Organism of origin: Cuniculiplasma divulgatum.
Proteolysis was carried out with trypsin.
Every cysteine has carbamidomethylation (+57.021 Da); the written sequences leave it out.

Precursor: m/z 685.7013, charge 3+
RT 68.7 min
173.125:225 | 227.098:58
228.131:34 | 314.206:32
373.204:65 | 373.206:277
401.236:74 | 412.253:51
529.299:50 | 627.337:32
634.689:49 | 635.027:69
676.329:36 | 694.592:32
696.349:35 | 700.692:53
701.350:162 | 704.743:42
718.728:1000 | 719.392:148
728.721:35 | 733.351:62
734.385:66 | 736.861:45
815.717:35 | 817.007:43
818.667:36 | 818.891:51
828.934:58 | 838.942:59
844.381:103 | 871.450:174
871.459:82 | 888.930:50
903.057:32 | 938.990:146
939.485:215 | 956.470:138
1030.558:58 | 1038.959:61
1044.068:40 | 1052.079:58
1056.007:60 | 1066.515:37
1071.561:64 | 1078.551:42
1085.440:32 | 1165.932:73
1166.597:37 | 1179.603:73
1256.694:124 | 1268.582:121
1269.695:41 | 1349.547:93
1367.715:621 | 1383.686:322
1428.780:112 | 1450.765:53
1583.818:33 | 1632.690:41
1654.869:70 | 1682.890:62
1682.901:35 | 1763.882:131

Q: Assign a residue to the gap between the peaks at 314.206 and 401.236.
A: The gap amounts to 87.030; the matching residue is serine (S) at residue mass 87.032.

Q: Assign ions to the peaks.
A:
- y3, 373.21
- a2, 173.13
- y8, 871.45
- y13, 1428.78
- b8, 871.46
- b4, 401.24
- y15, 1654.87
- b10, 1071.56
- y5, 529.30
- b16, 1682.90
- y4-NH3^2, 228.13
- b15, 1583.82
- b3, 314.21
- b6, 627.34

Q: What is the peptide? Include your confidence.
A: TVISPEPFLSINEVGVPEK (confidence 99%)

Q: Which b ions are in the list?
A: b3, b4, b6, b8, b10, b15 and b16.

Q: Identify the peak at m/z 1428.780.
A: The peak at m/z 1428.780 comes from y13, that is, the last 13 residues (PFLSINEVGVPEK), charge 1+.

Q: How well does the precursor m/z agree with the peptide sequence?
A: The calculated m/z equals 685.7051; accordingly, the error equals -5.6 ppm.

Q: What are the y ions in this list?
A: y3, y5, y8, y13 and y15.